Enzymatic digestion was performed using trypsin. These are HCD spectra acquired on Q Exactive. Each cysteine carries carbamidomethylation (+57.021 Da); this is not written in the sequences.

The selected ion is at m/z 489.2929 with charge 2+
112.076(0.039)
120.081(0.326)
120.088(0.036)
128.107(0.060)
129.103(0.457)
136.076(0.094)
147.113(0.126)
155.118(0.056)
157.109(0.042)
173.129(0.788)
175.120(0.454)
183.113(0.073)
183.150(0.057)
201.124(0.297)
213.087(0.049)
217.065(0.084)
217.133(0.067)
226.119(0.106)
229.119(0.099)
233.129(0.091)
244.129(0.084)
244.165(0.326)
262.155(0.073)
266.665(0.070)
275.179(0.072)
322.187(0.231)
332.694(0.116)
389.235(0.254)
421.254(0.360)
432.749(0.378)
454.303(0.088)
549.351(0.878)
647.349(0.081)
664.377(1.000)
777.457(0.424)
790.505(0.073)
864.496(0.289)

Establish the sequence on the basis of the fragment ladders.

The precursor m/z of 489.2929 at charge 2+ translates to a neutral mass of 976.571 Da.

Series: y; read from: C-terminus; start: water plus a proton (19.018):
y1 175.120: +156.102 = R
y2 322.187: +147.067 = F
y3 421.254: +99.067 = V
y4 549.351: +128.097 = K
y5 664.377: +115.026 = D
y6 777.457: +113.080 = L/I
y7 864.496: +87.039 = S
How far from the last y ion to MH+? 113.08 = L/I

Matched peptide: LSLDKVFR. Calculated mass: 976.571 Da. The ladders do not distinguish L from I.

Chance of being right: 99%
What each peak is: y1 (175.12), y2 (322.19), y3 (421.25), y4 (549.35), y4^2 (275.18), y5 (664.38), y5^2 (332.69), y6 (777.46), y6^2 (389.24), y7 (864.50), y7^2 (432.75), b2 (201.12), y1-H2O (157.11), y4-NH3^2 (266.67), y5-NH3 (647.35), b2-H2O (183.11), a2 (173.13), LD internal (229.12), DK internal (244.13), F immonium (120.08)